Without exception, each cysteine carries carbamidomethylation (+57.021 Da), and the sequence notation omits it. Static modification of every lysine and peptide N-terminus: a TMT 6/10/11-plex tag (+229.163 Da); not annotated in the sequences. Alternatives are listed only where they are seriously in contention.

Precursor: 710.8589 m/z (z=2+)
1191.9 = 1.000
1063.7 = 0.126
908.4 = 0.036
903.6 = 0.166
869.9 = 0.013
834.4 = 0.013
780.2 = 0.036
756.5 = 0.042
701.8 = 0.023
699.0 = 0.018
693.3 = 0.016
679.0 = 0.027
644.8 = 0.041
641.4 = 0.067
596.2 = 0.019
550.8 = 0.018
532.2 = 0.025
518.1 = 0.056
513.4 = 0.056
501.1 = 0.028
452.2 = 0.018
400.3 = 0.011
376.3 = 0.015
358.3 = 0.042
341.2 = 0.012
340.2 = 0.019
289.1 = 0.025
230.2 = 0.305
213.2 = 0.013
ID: GLIQDFCQPN
Estimated confidence: 99%
Modified residues: only the fixed ones
Molecular formula: C59[13C]4H98N15[15N]O19S
Precursor mass error: +0.9 ppm
Intensity explained: 86%
Bond coverage: 6 of 9
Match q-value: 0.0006
Residues whose order the peaks leave open: G1-I3, P9-N10
Peak identities: 230.2: y2+, 358.3: y3+, 518.1: y4+, 780.2: y6+, 908.4: y7+, 513.4: b3+, 641.4: b4+, 756.5: b5+, 903.6: b6+, 1063.7: b7+, 1191.9: b8+, 213.2: y2-NH3+, 501.1: y4-NH3+

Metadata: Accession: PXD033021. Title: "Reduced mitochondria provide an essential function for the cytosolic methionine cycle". Material from Paratrimastix pyriformis was analysed. Sample details: material: cells; tmt channels: differential centrifugation subcellular fractions (LOPIT). The proteins were cleaved with trypsin. Instrument: Orbitrap Fusion (fragmentation by CID). MS2 resolution: low (0.5 m/z tolerance).